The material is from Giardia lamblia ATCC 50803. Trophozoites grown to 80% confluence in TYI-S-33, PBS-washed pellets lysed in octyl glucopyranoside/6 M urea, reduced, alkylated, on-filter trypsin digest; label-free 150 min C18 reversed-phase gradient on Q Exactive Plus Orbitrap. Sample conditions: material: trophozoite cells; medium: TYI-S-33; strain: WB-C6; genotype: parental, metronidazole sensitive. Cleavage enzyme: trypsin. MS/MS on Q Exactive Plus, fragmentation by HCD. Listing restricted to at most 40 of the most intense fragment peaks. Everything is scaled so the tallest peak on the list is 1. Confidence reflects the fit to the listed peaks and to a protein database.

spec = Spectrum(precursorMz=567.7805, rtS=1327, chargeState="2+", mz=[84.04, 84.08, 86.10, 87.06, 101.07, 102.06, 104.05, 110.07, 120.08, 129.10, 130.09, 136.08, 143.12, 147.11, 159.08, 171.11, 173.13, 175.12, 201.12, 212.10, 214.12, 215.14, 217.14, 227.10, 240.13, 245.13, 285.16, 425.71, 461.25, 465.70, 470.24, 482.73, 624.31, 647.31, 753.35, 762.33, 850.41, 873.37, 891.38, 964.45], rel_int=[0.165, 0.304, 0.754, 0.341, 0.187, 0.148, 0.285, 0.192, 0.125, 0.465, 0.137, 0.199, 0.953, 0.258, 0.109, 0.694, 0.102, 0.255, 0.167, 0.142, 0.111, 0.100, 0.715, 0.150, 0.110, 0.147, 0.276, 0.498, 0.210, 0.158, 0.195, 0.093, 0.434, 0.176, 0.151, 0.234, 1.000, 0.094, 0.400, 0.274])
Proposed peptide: AVNPEYGQTR (99%)
Modifications: none
Chemical formula: C48H75N15O17
Calculated mass: 1133.5465 Da
Mass error: -0.1 ppm
Share of listed intensity explained: 55%
Backbone bonds with an ion: 6 of 9
Protein match: TM nitroreductase (GL50803_008377, A0A644EZQ5)
Position in protein: 153-162
Observed mass: 1133.546 Da
Peptide ends: one end was not made by the enzyme
Order not fixed by the main ion series: A1-V2, G7-T9
Fragment matches: {"y1": 175.12, "y4": 461.25, "y5": 624.31, "y6": 753.35, "y7": 850.41, "y7(2+)": 425.71, "y8": 964.45, "y8(2+)": 482.73, "b2": 171.11, "b3": 285.16, "a2": 143.12, "int NP": 212.10, "int VN": 214.12, "int PE": 227.10, "imm E-18": 84.04, "imm N": 87.06, "imm Q": 101.07, "imm E": 102.06, "imm Y": 136.08}